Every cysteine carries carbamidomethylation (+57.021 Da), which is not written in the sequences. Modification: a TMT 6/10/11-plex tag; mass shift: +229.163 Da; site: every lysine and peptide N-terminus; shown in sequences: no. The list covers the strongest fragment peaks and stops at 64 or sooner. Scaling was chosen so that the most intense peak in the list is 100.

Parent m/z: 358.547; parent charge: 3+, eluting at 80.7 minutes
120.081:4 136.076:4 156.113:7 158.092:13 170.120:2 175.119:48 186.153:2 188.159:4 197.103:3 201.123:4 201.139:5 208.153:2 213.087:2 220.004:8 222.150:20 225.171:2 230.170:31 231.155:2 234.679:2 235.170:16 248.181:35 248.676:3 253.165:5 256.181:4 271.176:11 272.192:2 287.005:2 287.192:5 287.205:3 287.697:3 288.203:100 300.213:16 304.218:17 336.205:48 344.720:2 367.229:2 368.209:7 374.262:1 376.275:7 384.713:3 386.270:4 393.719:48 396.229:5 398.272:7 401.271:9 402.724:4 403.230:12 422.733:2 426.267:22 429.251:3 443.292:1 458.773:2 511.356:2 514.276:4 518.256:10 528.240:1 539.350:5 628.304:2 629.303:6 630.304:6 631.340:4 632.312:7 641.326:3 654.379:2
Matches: {"GRLDDIR": "75%", "GRIDDLR": "25%"}
I/L variants: identical fragment masses.
Ions assigned (first sequence): 158.092 = y1-NH3, 175.119 = y1, 222.150 = b2^2+, 230.170 = whole tag, 271.176 = y2-NH3, 287.192 = b1, 288.203 = y2, 336.205 = b4^2+, 384.713 = b5-H2O^2+, 393.719 = b5^2+, 403.230 = y3, 426.267 = b2-NH3, 443.292 = b2, 518.256 = y4, 539.350 = b3-NH3, 631.340 = y5, 654.379 = b4-NH3

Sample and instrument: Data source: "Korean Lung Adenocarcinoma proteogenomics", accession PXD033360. Source species: Homo sapiens. Recorded for this sample: material: lung tissue; clinical group: never-smoker lung adenocarcinoma without EGFR or ALK alteration; extract: tryptic peptides, high-pH reversed-phase fraction, global proteome; fraction: 4. Cleaved with trypsin. Tandem mass spectra were obtained on Q Exactive by means of HCD fragmentation.